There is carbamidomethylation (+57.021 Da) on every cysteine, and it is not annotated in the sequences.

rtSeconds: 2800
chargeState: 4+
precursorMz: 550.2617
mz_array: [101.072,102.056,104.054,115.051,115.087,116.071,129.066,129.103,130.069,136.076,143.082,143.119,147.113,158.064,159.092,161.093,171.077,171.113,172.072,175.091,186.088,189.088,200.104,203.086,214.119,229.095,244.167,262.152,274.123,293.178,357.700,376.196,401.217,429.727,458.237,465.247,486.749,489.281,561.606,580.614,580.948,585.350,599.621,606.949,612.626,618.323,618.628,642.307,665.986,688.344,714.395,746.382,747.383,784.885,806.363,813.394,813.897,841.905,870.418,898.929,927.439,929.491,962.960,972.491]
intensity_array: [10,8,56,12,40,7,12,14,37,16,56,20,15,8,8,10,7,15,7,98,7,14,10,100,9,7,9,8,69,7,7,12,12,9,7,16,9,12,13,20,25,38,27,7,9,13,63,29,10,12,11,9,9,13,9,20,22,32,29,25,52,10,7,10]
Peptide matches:
* MAAAGGGGGGGRYYGGGSEGGRAPK: confident
PTMs: none
Elemental formula: C90H140N32O31S
Calculated monoisotopic mass: 2197.0083 Da
Precursor mass error: +4.3 ppm
Protein: Heterogeneous nuclear ribonucleoprotein L (HNRNPL, P14866)
Residues: 35-59
Taxon: Homo sapiens
Observed mass: 2197.018 Da
Residues whose order the peaks leave open: M1-A2, G10-Y14, G20-A23
Interpreted peaks: [(101.072, "internal AG-CO"), (102.056, "immonium E"), (104.054, "immonium M"), (115.051, "internal GG"), (115.087, "internal AA-CO"), (129.066, "internal AG"), (129.103, "y1-H2O"), (136.076, "immonium Y"), (143.082, "internal AA"), (147.113, "y1"), (172.072, "internal GGG"), (175.091, "a2"), (186.088, "internal AGG"), (200.104, "internal AAG"), (203.086, "b2"), (214.119, "internal AAA"), (229.095, "internal GGGG"), (244.167, "y2"), (274.123, "b3"), (293.178, "y6 2+"), (357.700, "y7 2+"), (401.217, "y8 2+"), (429.727, "y9 2+"), (458.237, "y10 2+"), (486.749, "y11 2+"), (561.606, "y18 3+"), (580.614, "y19 3+"), (580.948, "y19 3+ M+1"), (585.350, "y6"), (599.621, "y20 3+"), (618.628, "y21 3+"), (642.307, "y22 3+"), (665.986, "y23 3+"), (714.395, "y7"), (784.885, "y16 2+"), (813.394, "y17 2+"), (813.897, "y17 2+ M+1"), (841.905, "y18 2+"), (870.418, "y19 2+"), (898.929, "y20 2+"), (927.439, "y21 2+"), (962.960, "y22 2+"), (972.491, "y11")]

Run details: The biological material was derived from Homo sapiens. The sample: material: colorectal tissue, microdissected cells (FFPE); clinical group: cancer. Cleavage enzyme: trypsin. Fragmentation was carried out by HCD.